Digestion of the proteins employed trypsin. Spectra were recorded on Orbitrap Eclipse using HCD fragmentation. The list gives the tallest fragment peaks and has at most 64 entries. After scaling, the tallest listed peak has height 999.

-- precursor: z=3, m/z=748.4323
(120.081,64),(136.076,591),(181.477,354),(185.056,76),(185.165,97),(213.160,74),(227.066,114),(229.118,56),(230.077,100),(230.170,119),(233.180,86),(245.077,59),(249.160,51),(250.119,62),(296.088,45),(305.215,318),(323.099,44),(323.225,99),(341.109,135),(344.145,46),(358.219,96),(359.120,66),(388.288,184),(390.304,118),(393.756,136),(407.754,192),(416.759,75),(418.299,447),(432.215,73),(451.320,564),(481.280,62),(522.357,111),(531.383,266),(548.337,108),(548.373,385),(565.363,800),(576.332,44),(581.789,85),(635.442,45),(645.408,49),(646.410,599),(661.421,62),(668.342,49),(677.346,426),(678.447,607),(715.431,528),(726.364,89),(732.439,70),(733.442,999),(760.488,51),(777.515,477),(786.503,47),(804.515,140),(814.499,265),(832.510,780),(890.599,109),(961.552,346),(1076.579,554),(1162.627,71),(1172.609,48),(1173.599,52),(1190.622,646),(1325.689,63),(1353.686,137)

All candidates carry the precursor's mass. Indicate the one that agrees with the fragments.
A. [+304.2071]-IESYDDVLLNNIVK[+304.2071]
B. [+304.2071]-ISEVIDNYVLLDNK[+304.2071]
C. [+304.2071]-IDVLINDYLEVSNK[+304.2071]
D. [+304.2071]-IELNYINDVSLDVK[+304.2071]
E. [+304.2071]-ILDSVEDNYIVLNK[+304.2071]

It is E, [+304.2071]-ILDSVEDNYIVLNK[+304.2071].

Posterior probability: 99%
Annotation: Y immonium (136.076), IV-CO internal (185.165), IV internal (213.160), ED-H2O internal (227.066), LD internal (229.118), DN internal (230.077), ED internal (245.077), intact tag (305.215), EDN-H2O internal (341.109), VED internal (344.145), EDN internal (359.120), a1 (390.304), b1 (418.299), y1 (451.320), b2 (531.383), y2-NH3 (548.337), y2 (565.363), b3 (646.410), y3-NH3 (661.421), y3 (678.447), b4-H2O (715.431), b4 (733.442), y4-NH3 (760.488), y4 (777.515), a5 (804.515), b5-H2O (814.499), b5 (832.510), y5 (890.599), b6 (961.552), b7 (1076.579), a8 (1162.627), b8-H2O (1172.609), b8-NH3 (1173.599), b8 (1190.622), a9 (1325.689), b9 (1353.686)